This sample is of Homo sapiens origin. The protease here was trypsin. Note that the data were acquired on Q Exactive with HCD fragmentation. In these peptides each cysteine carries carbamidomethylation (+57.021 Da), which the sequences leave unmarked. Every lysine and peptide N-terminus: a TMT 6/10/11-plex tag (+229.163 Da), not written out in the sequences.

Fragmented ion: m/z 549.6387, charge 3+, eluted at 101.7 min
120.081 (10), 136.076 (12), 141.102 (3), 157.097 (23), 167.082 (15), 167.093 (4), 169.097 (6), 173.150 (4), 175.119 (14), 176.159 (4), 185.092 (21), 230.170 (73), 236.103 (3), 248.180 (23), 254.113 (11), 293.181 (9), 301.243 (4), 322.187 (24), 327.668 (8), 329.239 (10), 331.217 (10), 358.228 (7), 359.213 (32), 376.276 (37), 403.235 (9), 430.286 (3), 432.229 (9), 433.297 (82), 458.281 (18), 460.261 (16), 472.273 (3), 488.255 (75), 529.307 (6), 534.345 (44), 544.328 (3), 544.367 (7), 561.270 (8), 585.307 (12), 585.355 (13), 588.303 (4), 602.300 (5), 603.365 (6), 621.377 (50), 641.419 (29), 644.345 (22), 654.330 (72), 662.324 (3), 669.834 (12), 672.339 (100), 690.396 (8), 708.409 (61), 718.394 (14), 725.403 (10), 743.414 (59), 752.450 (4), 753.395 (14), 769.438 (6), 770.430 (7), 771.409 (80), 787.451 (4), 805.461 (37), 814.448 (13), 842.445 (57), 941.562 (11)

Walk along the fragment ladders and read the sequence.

The precursor's neutral mass is 1645.894 Da, given m/z 549.6387 and charge 3+.

Series: y; read from: C-terminus; start: water plus a proton (19.018):
y1 376.276: +357.258 = K(+229.16)
y2 433.297: +57.021 = G
y3 534.345: +101.048 = T
y4 621.377: +87.032 = S
y5 708.409: +87.032 = S
y6 805.461: +97.052 = P
Spacing between the final y ion and MH+: 841.44 = an unresolved gap

In the b series, reading runs from the N-terminus and begins at a proton (1.007):
b1 359.213: +358.206 = E with the terminal +229.16
b2 488.255: +129.042 = E
b3 585.307: +97.052 = P
b4 672.339: +87.032 = S
b5 771.409: +99.070 = V
b6 842.445: +71.036 = A

The peptide matched here is EEPSVAPSSTGK; its mass is calculated as 1645.893 Da.

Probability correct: 99%
Peak labels: 672.339 (b4) | 433.297 (y2) | 771.409 (b5) | 488.255 (b2) | 230.170 (whole tag) | 654.330 (b4-H2O) | 708.409 (y5) | 743.414 (a5) | 842.445 (b6) | 621.377 (y4) | 534.345 (y3) | 376.276 (y1) | 805.461 (y6) | 359.213 (b1) | 157.097 (internal-PS-CO) | 644.345 (a4) | 185.092 (internal-PS) | 460.261 (a2) | 167.082 (internal-PS-H2O) | 753.395 (b5-H2O) | 814.448 (a6) | 585.307 (b3) | 331.217 (a1) | 403.235 (y6++) | 690.396 (y5-H2O) | 603.365 (y4-H2O) | 169.097 (internal-AP) | 787.451 (y6-H2O) | 141.102 (internal-AP-CO)